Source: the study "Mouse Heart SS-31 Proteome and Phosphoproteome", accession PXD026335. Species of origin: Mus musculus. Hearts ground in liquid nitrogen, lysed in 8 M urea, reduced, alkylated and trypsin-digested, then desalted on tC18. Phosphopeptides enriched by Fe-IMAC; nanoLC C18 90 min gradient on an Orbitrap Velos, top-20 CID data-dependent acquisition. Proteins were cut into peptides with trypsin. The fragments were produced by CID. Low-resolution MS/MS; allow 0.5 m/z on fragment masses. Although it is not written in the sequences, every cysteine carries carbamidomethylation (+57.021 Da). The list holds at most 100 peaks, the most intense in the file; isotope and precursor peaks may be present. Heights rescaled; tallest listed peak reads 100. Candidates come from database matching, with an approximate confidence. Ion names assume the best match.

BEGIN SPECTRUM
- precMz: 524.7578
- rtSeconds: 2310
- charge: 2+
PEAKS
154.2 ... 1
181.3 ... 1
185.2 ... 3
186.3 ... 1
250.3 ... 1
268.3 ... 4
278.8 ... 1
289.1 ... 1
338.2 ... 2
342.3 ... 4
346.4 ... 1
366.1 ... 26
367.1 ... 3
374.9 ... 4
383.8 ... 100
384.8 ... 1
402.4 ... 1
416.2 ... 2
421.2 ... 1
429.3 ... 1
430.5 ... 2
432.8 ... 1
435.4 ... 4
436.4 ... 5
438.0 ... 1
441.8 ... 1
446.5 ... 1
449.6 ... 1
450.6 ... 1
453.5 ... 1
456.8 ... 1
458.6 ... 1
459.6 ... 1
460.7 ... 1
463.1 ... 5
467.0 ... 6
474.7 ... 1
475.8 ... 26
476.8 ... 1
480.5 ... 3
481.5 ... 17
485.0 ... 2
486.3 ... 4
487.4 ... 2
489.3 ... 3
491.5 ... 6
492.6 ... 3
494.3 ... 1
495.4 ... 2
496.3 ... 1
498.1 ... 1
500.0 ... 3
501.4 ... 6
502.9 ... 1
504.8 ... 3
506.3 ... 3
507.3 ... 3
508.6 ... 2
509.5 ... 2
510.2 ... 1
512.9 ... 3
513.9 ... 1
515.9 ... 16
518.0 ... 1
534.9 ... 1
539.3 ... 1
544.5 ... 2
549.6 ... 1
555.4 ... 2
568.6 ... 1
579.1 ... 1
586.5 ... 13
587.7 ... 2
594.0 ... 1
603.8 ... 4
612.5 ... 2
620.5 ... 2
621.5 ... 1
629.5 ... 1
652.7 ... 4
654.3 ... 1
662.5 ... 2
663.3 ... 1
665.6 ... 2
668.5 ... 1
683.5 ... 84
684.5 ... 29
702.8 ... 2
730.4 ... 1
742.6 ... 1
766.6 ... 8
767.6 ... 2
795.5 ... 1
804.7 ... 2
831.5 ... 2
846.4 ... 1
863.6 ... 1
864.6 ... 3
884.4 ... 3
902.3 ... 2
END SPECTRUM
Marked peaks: 489.3 -> y5, 586.5 -> y6, 683.5 -> y7, 342.3 -> y7 2+, 864.6 -> y8, 481.5 -> y9 2+, 185.2 -> b2, 366.1 -> b3, 831.5 -> b8, 766.6 -> y8-H3PO4, 383.8 -> y8-H3PO4 2+, 268.3 -> b3-H3PO4, 662.5 -> b7-H3PO4, 884.4 -> b9-H2O, 435.4 -> a4, 475.8 -> precursor-H3PO4 2+, 515.9 -> precursor-H2O 2+, 367.1 -> b3 iso1, 587.7 -> y6 iso1, 684.5 -> y7 iso1, 767.6 -> y8-H3PO4 iso1
Match: SPT[Phospho]PPSIAAK
Confidence: near certain, 98%
Theoretical neutral mass: 1047.5002 Da; Precursor error: +0.8 ppm; Share of listed intensity explained: 71%; From protein: Titin (Ttn, A2ASS6); Position in protein: 264-273; Organism: Mus musculus; Precursor neutral mass: 1047.501 Da